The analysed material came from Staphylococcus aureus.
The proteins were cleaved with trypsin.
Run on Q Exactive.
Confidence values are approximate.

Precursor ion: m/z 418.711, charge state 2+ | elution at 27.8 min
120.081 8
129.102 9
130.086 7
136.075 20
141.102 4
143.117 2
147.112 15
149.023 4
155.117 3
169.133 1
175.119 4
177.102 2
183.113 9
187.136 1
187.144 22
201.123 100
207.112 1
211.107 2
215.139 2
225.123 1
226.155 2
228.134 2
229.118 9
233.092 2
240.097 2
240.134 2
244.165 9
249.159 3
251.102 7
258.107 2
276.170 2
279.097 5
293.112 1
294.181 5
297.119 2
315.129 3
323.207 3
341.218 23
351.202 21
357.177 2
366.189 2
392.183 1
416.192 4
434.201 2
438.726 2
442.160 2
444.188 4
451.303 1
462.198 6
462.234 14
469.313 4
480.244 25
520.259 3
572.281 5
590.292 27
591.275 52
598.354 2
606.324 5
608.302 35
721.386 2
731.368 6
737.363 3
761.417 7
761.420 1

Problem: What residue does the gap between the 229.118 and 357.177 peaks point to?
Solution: Difference 128.059, in line with glutamine (Q) (residue mass 128.059).

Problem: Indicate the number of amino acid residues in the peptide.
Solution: 7 residues in total.

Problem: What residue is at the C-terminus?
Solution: Lysine, i.e. K.

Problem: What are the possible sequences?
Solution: DLQEGFK 0.99

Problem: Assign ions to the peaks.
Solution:
m/z 201.123: a2
m/z 591.275: y5-NH3
m/z 608.302: y5
m/z 590.292: y5-H2O
m/z 480.244: y4
m/z 351.202: y3
m/z 147.112: y1
m/z 462.234: y4-H2O
m/z 129.102: y1-H2O
m/z 229.118: b2
m/z 120.081: F immonium
m/z 130.086: y1-NH3
m/z 462.198: int QEGF
m/z 294.181: y2
m/z 315.129: int QEG
m/z 258.107: int QE
m/z 297.119: int QEG-H2O
m/z 721.386: y6
m/z 240.097: int QE-H2O
m/z 276.170: y2-H2O
m/z 211.107: b2-H2O
m/z 357.177: b3
Likely also present: TLYDYEKPPK (3+, m/z 418.55): b2 215.139, y2 244.165, y3 341.218, y4 469.313, y5 598.354, y6 761.417